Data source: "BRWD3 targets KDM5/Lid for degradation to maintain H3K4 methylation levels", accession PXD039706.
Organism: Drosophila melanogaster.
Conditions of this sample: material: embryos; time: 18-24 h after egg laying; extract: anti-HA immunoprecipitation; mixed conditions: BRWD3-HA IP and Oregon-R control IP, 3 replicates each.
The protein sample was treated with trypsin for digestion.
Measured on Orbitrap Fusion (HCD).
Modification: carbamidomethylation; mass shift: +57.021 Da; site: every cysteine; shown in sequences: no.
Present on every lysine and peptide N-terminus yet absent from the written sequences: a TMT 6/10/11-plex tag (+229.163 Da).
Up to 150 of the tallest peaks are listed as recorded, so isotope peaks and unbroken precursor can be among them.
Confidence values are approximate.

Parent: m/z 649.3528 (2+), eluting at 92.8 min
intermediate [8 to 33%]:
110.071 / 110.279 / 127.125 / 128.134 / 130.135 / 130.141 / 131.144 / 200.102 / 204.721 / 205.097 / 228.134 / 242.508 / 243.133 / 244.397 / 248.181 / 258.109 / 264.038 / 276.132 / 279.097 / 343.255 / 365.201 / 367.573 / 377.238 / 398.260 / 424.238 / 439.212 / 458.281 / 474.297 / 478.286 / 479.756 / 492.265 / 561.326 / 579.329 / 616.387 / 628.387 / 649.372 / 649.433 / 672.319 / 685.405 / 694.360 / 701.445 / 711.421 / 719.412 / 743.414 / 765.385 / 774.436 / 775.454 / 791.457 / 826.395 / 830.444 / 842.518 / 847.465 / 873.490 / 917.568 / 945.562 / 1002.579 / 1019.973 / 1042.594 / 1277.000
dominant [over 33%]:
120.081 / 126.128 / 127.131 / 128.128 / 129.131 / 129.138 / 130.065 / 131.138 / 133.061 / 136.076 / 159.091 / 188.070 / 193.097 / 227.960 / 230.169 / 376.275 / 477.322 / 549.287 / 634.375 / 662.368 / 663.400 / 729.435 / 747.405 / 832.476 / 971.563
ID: FDGILGLGYN
Probability correct: 99%
Modified residues: only the fixed ones
Molecular formula: C58[13C]4H93N12[15N]O17
Error: -0.5 ppm
Matched intensity: 46%
Cleavages seen: 9 of 9
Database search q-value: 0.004
Protein's organism: Drosophila melanogaster
Measured neutral mass: 1296.691 Da
Specificity: one end was not made by the enzyme
Marked peaks:
imm(F)	120.081
reporter	126.128
reporter	127.125
reporter	127.131
reporter	128.128
reporter	128.134
reporter	129.131
reporter	129.138
reporter	130.135
reporter	130.141
reporter	131.138
reporter	131.144
y1	133.061
imm(Y)	136.076
GLG internal	228.134
intact tag	230.169
y2-NH3	279.097
b1	377.238
b2	492.265
b3	549.287
a4	634.375
b4	662.368
b5	775.454
b6	832.476
a7	917.568
b7	945.562
b8	1002.579